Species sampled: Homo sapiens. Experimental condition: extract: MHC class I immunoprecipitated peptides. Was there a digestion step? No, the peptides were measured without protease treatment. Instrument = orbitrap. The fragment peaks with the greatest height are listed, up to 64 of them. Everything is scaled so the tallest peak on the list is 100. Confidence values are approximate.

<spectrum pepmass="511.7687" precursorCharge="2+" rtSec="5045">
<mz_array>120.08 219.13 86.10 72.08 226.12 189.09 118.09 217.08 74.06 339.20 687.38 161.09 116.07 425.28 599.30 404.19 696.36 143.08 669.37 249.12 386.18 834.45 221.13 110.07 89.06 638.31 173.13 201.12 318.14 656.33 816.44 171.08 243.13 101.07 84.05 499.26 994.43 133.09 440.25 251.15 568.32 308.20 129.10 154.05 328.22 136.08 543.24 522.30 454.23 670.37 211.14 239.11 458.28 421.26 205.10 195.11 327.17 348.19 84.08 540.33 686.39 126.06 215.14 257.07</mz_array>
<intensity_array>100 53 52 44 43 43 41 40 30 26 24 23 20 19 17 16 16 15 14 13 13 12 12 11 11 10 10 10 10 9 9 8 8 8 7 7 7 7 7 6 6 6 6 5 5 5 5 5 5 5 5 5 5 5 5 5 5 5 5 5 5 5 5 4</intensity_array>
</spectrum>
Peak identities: 404.19 y3 | 687.38 y6 | 834.45 y7 | 189.09 b2 | 249.12 y2-H2O | 386.18 y3-H2O | 499.26 y4-H2O | 669.37 y6-H2O | 816.44 y7-H2O | 171.08 b2-H2O | 161.09 a2 | 421.26 GLLH internal | 74.06 imm(T) | 86.10 imm(L/I) | 110.07 imm(H) | 120.08 imm(F)
Putative IDs:
1. STFGLLHTF	strong
Molecular formula: C49H71N11O13 | Precursor mass error: -0.4 ppm | Explained intensity: 40% | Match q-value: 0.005 | Protein: DmX-like protein 1 (DMXL1, Q9Y485) | Position in protein: 2958-2966 | Taxon: Homo sapiens | Order not fixed by the main ion series: S1-T2, G4-L6, H7-F9